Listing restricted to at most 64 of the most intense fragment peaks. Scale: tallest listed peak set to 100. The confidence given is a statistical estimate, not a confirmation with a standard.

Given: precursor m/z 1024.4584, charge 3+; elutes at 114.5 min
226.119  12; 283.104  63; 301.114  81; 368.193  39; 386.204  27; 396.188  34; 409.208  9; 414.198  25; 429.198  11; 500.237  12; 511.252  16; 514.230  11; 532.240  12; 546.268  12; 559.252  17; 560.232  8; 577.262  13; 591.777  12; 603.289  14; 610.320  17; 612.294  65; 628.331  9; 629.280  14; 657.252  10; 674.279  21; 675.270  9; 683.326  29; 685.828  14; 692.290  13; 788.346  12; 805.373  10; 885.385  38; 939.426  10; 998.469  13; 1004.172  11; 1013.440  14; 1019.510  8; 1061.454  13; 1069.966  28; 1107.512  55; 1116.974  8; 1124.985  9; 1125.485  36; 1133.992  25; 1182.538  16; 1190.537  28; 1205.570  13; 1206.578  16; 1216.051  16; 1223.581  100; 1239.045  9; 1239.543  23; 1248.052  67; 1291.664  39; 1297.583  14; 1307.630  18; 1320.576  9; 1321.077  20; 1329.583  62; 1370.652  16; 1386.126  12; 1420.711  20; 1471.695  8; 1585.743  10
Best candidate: EGNLYDIQNM(ox)YENTFPQISDHHFDK
Estimated probability: 99%
Chemical formula: C135H191N35O46S; Calculated mass: 3070.3403 Da; Error: +4.2 ppm; Share of listed intensity explained: 75%; Protein match: Eukaryotic translation initiation factor 3 subunit L (eIF3l, Q9VTU4); Residues: 55-79; Protein's organism: Drosophila melanogaster; Measured neutral mass: 3070.353 Da; Residues the ladder does not order: E1-N3, N9-M10, Y11-E12, P16-Q17, S19-D20, F23-K25
Interpreted peaks: 409.208 (y3), 546.268 (y4), 683.326 (y5), 885.385 (y7), 998.469 (y8), 1223.581 (y10), 612.294 (y10++), 1370.652 (y11), 685.828 (y11++), 1471.695 (y12), 1585.743 (y13), 939.426 (y15++), 1069.966 (y17++), 1133.992 (y18++), 1190.537 (y19++), 1248.052 (y20++), 1329.583 (y21++), 1386.126 (y22++), 301.114 (b3), 414.198 (b4), 577.262 (b5), 692.290 (b6), 805.373 (b7), 1205.570 (y10-H2O), 603.289 (y10-H2O++), 1061.454 (y17-NH3++), 1124.985 (y18-H2O++), 1125.485 (y18-NH3++), 1216.051 (y20-CH4SO++), 1239.045 (y20-H2O++), 1239.543 (y20-NH3++), 1297.583 (y21-CH4SO++), 1320.576 (y21-H2O++), 1321.077 (y21-NH3++), 283.104 (b3-H2O), 396.188 (b4-H2O), 559.252 (b5-H2O), 560.232 (b5-NH3), 674.279 (b6-H2O), 788.346 (b7-NH3), 386.204 (a4), 226.119 (int. PQ), 1206.578 (y10-H2O M+1)

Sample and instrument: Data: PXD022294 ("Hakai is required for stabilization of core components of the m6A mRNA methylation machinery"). Derived from Drosophila melanogaster. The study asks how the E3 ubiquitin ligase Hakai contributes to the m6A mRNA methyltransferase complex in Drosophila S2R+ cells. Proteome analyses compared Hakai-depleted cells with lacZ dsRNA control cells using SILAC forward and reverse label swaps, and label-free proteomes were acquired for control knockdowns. Conditions of this sample: strain: S2R+; material: cells; silac mix: Hakai knockdown (heavy) vs lacZ control knockdown (light), forward. Proteins were subjected to digestion with trypsin. The measurements used Q Exactive Plus as the mass spectrometer and HCD for fragmentation.